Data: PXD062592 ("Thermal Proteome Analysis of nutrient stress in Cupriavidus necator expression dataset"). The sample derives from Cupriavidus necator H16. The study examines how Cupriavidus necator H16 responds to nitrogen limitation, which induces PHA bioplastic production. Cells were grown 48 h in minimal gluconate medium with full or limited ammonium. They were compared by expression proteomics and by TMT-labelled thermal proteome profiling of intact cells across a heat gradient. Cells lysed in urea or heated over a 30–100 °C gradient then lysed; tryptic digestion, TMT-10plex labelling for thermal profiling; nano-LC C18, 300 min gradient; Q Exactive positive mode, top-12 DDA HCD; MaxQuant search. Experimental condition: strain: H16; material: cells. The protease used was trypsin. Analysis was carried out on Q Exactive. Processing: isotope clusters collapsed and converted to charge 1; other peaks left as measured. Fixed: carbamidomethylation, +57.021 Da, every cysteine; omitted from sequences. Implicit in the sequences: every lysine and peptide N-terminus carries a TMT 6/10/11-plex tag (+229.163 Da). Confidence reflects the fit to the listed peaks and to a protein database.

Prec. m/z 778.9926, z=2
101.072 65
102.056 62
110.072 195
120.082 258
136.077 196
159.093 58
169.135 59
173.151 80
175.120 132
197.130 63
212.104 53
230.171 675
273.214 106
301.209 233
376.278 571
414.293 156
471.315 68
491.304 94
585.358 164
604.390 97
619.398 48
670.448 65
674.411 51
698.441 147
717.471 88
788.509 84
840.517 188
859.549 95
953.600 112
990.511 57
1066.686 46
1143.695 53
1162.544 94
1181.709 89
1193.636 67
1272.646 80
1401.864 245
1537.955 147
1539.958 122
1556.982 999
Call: ALGNLAAILDK 99%
PTMs: only the fixed ones
Monoisotopic mass: 1555.9703 Da
Error: +0.2 ppm
Bond coverage: 10 of 10
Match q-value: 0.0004
Neutral mass: 1555.971 Da
Stretches of unproven order: none
Annotation:
230.17 whole tag
273.21 a1
301.21 b1
376.28 y1
414.29 b2
471.32 b3
491.30 y2
585.36 b4
604.39 y3
670.45 a5
698.44 b5
717.47 y4
788.51 y5
840.52 b7
859.55 y6
953.60 b8
1066.69 b9
1143.70 y9
1181.71 b10
1556.98 prec